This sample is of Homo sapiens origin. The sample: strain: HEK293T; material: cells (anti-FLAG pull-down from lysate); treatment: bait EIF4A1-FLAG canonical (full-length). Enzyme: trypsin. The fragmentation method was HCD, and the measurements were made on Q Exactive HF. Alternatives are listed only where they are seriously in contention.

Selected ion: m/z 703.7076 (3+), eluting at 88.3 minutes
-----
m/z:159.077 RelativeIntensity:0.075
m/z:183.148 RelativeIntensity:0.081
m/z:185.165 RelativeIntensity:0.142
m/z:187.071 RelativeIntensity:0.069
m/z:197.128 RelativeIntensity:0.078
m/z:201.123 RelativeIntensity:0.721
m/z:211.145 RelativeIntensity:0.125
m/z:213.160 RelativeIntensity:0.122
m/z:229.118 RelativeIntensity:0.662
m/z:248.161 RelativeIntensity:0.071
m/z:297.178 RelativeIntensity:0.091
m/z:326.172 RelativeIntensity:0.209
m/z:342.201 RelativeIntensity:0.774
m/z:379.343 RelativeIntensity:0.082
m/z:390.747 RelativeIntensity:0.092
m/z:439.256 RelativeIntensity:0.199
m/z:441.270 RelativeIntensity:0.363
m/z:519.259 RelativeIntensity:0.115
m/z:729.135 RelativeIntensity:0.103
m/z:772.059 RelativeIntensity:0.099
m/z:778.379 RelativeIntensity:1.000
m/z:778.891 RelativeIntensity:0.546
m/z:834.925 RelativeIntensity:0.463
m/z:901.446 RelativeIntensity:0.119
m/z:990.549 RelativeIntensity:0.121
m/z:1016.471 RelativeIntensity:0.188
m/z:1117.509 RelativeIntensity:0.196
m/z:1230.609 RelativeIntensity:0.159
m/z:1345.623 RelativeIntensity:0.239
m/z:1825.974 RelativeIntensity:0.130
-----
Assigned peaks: y2 at 248.161, y9 at 901.446, y10 at 1016.471, y11 at 1117.509, y12 at 1230.609, y13 at 1345.623, y15 2+ at 778.379, y16 2+ at 834.925, b2 at 229.118, b3 at 342.201, b4 at 441.270, a2 at 201.123, int(TG) at 159.077, int(LP-CO) at 183.148, int(LV-CO) at 185.165, int(LP) at 211.145, int(LV) at 213.160, int(PLD) at 326.172, int(LPLD) at 439.256
Rank 1: DILVLPLDLTDTGSHEAATK
Conf.: 99%
Formula: C92H153N23O33
Precursor mass error: +0.4 ppm
Cleavages seen: 10 of 19
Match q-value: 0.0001
From protein: Dehydrogenase/reductase SDR family member 7 (DHRS7, Q9Y394)
Residues: 104-123
Precursor neutral mass: 2108.101 Da